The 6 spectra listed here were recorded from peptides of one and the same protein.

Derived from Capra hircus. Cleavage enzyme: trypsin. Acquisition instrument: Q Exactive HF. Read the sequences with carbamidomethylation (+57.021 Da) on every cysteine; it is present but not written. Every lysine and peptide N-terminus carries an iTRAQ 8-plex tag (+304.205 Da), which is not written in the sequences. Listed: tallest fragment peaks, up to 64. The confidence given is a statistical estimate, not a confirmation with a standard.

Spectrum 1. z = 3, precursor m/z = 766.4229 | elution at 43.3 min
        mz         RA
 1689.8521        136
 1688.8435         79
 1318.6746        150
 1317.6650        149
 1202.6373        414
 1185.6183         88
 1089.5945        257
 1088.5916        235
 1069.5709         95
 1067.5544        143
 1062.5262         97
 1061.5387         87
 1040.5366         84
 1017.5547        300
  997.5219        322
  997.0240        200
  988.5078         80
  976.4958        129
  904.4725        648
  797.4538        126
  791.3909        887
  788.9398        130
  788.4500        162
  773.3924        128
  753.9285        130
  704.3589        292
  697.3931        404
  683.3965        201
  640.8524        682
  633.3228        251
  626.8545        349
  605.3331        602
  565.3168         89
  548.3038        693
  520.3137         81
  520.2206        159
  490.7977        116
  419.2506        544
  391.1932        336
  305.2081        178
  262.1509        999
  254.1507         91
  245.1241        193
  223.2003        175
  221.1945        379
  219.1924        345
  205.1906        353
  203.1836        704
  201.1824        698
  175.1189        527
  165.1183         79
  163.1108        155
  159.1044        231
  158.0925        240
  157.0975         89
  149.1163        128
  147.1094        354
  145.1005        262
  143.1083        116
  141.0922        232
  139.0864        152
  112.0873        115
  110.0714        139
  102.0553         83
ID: NEKDNALLSAIEESR 99%
Peak labels:
- 102.0553: Imm-E
- 112.0873: Imm-R-NH3
- 158.0925: y1-NH3
- 175.1189: y1
- 245.1241: y2-NH3
- 262.1509: y2
- 391.1932: y3
- 419.2506: b1
- 490.7977: b3++
- 548.3038: b2
- 605.3331: b5++
- 633.3228: y5
- 640.8524: b6++
- 697.3931: b7++
- 704.3589: y6
- 753.9285: b8++
- 773.3924: y7-H2O
- 788.4500: b9-H2O++
- 788.9398: b9-NH3++
- 791.3909: y7
- 797.4538: b9++
- 904.4725: y8
- 1017.5547: y9
- 1088.5916: y10
- 1089.5945: y10 isotope
- 1185.6183: y11-NH3
- 1202.6373: y11
- 1317.6650: y12
- 1318.6746: y12 isotope

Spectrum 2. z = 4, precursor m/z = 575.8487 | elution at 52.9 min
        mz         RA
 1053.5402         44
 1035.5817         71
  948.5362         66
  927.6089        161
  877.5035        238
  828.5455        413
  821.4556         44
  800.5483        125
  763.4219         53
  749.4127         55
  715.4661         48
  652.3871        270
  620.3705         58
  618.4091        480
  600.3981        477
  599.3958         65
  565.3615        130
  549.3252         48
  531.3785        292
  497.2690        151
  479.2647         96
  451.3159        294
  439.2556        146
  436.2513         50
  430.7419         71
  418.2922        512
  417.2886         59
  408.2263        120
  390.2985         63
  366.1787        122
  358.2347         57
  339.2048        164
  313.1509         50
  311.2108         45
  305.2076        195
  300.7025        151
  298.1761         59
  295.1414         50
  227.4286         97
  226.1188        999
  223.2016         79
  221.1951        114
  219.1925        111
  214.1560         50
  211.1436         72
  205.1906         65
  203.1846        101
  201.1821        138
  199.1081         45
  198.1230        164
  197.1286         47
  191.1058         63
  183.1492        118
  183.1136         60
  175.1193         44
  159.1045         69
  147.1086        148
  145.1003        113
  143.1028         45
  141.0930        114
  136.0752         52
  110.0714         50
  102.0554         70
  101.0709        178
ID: LLSPIVPQISAPQSNK 99%
Peak labels:
- 101.0709: Imm-Q
- 183.1492: int(PI-CO)
- 197.1286: int(VP)
- 198.1230: int(PQ-CO)
- 211.1436: int(PI)
- 226.1188: int(PQ)
- 298.1761: int(LSP)
- 313.1509: int(PQS)
- 390.2985: a1
- 418.2922: b1
- 430.7419: y5-NH3++
- 439.2556: y5++
- 451.3159: y1
- 497.2690: int(PQISA)
- 531.3785: b2
- 565.3615: y2
- 600.3981: b3-H2O
- 618.4091: b3
- 652.3871: y3
- 715.4661: b4
- 763.4219: y4-NH3
- 800.5483: a5
- 828.5455: b5
- 877.5035: y5
- 927.6089: b6
- 948.5362: y6
- 1035.5817: y7

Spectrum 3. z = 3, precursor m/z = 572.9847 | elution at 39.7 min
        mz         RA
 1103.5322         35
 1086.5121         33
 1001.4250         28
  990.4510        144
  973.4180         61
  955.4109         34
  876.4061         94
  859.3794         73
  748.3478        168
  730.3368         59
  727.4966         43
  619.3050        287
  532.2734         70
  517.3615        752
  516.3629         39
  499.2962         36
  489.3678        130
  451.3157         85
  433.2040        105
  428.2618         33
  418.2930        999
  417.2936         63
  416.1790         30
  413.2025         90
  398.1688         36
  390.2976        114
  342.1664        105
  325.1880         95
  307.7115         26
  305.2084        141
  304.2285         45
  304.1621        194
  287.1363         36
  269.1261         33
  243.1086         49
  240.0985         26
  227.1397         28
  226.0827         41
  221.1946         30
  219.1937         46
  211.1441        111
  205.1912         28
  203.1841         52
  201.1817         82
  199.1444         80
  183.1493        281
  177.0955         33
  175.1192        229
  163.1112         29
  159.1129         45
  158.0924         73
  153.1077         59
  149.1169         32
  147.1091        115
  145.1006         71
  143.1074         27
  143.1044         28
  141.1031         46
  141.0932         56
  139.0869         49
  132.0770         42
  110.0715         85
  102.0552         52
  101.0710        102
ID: LVPLNQESVEER 99%
Peak labels:
- 101.0710: Imm-Q
- 102.0552: Imm-E
- 158.0924: y1-NH3
- 175.1192: y1
- 183.1493: int(PL-CO)
- 211.1441: int(PL)
- 243.1086: int(NQ)
- 287.1363: y2-NH3
- 304.1621: y2
- 325.1880: int(PLN)
- 390.2976: a1
- 416.1790: y3-NH3
- 418.2930: b1
- 433.2040: y3
- 489.3678: a2
- 517.3615: b2
- 532.2734: y4
- 619.3050: y5
- 727.4966: b4
- 730.3368: y6-H2O
- 748.3478: y6
- 859.3794: y7-NH3
- 876.4061: y7
- 973.4180: y8-NH3
- 990.4510: y8
- 1086.5121: y9-NH3
- 1103.5322: y9

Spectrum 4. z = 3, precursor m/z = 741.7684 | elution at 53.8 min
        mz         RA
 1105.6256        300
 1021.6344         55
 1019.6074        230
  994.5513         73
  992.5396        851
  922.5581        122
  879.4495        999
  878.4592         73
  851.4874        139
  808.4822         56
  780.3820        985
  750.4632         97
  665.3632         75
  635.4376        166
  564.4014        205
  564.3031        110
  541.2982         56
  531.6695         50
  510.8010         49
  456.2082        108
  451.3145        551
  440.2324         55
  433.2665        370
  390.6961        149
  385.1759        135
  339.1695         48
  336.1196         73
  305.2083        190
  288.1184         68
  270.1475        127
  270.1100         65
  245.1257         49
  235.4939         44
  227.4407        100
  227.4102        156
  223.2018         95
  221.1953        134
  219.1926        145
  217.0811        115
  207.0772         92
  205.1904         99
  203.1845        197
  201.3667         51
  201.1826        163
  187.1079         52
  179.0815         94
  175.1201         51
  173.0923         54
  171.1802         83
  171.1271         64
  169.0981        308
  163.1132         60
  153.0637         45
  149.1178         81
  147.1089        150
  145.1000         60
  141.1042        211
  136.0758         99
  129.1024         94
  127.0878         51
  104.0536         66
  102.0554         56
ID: QMTDVLLVPATDALK 99%
Peak labels:
- 104.0536: Imm-M
- 169.0981: int(PA)
- 173.0923: int(AT)
- 217.0811: int(TD)
- 270.1100: int(ATD-H2O)
- 288.1184: int(ATD)
- 433.2665: b1
- 451.3145: y1
- 456.2082: int(PATDA)
- 564.3031: b2
- 564.4014: y2
- 635.4376: y3
- 665.3632: b3
- 750.4632: y4
- 780.3820: b4
- 879.4495: b5
- 922.5581: y6
- 992.5396: b6
- 1019.6074: y7
- 1105.6256: b7

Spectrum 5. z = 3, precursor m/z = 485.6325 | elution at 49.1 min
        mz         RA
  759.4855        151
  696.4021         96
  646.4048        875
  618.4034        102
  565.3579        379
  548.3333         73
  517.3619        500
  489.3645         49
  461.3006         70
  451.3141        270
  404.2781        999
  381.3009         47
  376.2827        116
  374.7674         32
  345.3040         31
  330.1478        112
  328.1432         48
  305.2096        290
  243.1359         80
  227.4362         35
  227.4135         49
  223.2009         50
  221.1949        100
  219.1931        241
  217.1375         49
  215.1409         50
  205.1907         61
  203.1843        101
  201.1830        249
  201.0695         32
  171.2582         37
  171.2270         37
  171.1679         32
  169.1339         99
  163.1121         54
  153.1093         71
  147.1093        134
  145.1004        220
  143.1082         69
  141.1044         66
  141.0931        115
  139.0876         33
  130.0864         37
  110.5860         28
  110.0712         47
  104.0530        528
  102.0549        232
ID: VLELMNK 98%
Peak labels:
- 102.0549: Imm-E
- 104.0530: Imm-M
- 305.2096: whole tag
- 376.2827: a1
- 404.2781: b1
- 451.3141: y1
- 489.3645: a2
- 517.3619: b2
- 548.3333: y2-NH3
- 565.3579: y2
- 618.4034: a3
- 646.4048: b3
- 696.4021: y3
- 759.4855: b4

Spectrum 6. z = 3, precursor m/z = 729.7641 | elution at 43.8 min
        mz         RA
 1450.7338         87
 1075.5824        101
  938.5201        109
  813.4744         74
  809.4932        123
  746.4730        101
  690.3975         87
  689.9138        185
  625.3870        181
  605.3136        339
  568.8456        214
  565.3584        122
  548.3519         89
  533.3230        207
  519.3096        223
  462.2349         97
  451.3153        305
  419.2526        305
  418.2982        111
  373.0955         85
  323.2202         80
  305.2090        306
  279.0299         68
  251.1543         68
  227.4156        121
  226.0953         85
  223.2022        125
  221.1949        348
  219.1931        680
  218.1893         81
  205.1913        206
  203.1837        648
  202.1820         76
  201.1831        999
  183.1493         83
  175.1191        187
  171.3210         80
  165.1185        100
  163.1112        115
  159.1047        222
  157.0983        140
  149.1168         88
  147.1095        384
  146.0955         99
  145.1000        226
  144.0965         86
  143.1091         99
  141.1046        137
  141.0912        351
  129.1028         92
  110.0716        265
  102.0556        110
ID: NADKVLELMNK 99%
Peak labels:
- 102.0556: Imm-E
- 305.2090: whole tag
- 419.2526: b1
- 451.3153: y1
- 519.3096: b4++
- 565.3584: y2
- 568.8456: b5++
- 605.3136: b3
- 625.3870: b6++
- 689.9138: b7++
- 938.5201: y5

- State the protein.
  Nuclear pore complex protein Nup93 (NUP93, A0A8C2RNI1).

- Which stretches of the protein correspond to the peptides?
  NEKDNALLSAIEESR (104-118), QMTDVLLVPATDALK (229-243), NADKVLELMNK (634-644), VLELMNK (638-644), LLSPIVPQISAPQSNK (645-660), LVPLNQESVEER (719-730).

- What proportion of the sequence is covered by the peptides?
  A total of 69 of 839 residues (8%).